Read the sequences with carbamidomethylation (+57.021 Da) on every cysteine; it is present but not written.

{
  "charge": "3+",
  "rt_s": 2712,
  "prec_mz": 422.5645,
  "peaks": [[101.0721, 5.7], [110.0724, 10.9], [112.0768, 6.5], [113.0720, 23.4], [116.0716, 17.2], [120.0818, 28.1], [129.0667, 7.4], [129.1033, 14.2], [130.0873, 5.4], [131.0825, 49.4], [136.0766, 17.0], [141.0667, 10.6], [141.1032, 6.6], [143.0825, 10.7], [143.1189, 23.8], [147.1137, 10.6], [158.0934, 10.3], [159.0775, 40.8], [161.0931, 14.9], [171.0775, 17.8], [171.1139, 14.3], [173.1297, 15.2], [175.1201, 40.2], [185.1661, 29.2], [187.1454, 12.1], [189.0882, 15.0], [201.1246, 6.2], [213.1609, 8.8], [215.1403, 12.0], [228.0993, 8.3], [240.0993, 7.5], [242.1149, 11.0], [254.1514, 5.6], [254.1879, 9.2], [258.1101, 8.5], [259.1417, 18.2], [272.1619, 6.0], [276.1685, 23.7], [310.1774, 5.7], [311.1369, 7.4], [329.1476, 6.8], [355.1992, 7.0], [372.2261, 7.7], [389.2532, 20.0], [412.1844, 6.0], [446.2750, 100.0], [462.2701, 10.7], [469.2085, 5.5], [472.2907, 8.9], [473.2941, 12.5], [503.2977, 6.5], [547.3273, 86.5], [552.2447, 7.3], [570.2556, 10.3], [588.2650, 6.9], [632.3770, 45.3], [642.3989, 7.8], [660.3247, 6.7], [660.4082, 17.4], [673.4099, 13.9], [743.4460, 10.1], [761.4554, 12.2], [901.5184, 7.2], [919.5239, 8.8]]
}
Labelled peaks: 175.1201 y1, 276.1685 y2, 389.2532 y3, 446.2750 y4, 547.3273 y5, 660.4082 y6, 761.4554 y7, 919.5239 y9, 159.0775 b2, 158.0934 y1-NH3, 259.1417 y2-NH3, 372.2261 y3-NH3, 642.3989 y6-H2O, 743.4460 y7-H2O, 901.5184 y9-H2O, 141.0667 b2-H2O, 228.0993 b3-H2O, 329.1476 b4-H2O, 588.2650 b7-H2O, 131.0825 a2, 143.1189 internal GL-CO, 161.0931 internal TS-CO, 171.0775 internal TS-H2O, 171.1139 internal GL, 187.1454 internal TL-CO, 189.0882 internal TS, 215.1403 internal TL, 254.1514 internal LTG-H2O, 272.1619 internal LTG
Proposed peptide: GTSTSATLTGLTR
Probability: 0.99
PTMs: none; Formula: C51H92N16O21; Calculated mass: 1264.6623 Da; Share of listed intensity explained: 60%; Bonds covered: 9 of 12; Order not fixed by the main ion series: G1-T2, S3-T4, S5-A6

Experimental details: The sample is from Homo sapiens. The sample: material: cell-derived extracellular matrix. The fragments were produced by HCD.